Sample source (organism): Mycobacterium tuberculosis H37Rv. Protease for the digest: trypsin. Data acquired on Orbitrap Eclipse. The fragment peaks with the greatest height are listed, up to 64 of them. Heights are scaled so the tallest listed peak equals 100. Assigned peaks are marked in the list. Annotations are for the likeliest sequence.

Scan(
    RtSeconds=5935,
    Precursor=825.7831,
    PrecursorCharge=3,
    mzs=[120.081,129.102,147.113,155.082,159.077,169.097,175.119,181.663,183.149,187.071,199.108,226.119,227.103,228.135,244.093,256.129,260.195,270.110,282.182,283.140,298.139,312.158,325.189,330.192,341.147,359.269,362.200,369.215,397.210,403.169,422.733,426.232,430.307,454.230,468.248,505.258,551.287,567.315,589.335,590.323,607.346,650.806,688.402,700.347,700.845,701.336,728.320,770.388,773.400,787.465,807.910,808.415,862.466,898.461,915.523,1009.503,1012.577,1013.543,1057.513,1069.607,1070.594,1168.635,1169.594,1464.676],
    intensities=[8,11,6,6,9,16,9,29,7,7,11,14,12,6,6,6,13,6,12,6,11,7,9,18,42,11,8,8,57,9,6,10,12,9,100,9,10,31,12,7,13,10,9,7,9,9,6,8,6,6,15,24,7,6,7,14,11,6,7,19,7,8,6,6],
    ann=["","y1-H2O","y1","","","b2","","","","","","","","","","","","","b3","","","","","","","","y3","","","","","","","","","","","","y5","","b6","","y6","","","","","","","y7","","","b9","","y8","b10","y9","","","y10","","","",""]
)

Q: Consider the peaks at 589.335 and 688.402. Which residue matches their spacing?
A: The interval measures 99.067 and matches valine (V), residue mass 99.068.

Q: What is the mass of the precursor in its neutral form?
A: Take the m/z, subtract 1.00728, multiply what remains by 3, and you get 2474.327 Da.

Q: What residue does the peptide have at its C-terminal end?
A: That is lysine (K).

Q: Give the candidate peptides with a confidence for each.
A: PALPLDPSAM[+15.9949]VAQVGPQVVNINTK 99%